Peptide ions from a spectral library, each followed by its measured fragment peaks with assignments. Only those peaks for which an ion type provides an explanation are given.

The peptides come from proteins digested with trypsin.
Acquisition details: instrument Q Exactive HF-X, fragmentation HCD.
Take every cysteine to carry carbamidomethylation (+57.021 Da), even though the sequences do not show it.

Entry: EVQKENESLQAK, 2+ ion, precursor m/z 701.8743
101.072,280 [Q immonium]
129.104,579 [y1-H2O]
147.115,210 [y1]
201.126,434 [a2]
211.110,199 [b2-H2O]
218.153,413 [y2]
339.170,183 [b3-H2O]
346.211,202 [y3]
523.786,149 [y9^2]
546.333,154 [y5]
578.807,278 [y10-H2O^2]
579.309,372 [y10-NH3^2]
587.815,159 [y10^2]
692.867,677 [precursor-H2O^2]
693.366,999 [precursor-NH3^2]
789.414,169 [y7]
918.463,432 [y8]
1046.552,271 [y9]
Confidence in the match: almost certain, 99%

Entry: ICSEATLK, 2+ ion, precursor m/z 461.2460
102.057,340 [E immonium]
129.104,305 [y1-H2O]
130.088,97 [y1-NH3]
133.045,102 [C(cam) immonium]
147.115,222 [y1]
246.132,149 [a2]
260.200,118 [y2]
361.250,125 [y3]
389.172,111 [internal SEAT]
404.703,182 [y7^2]
432.289,147 [y4]
561.333,107 [y5]
808.398,999 [y7]
Confidence in the match: almost certain, 99%

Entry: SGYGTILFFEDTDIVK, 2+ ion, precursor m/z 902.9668
136.078,788 [Y immonium]
147.115,225 [y1]
246.184,152 [y2]
308.128,123 [b3]
359.270,124 [y3]
448.188,701 [b5-H2O]
466.199,190 [b5]
551.291,154 [a6]
561.274,629 [b6-H2O]
575.348,229 [y5]
579.284,156 [b6]
674.358,250 [b7-H2O]
690.376,150 [y6]
819.420,285 [y7]
966.488,636 [y8]
1113.559,999 [y9]
1226.646,908 [y10]
1339.729,272 [y11]
Confidence in the match: almost certain, 99%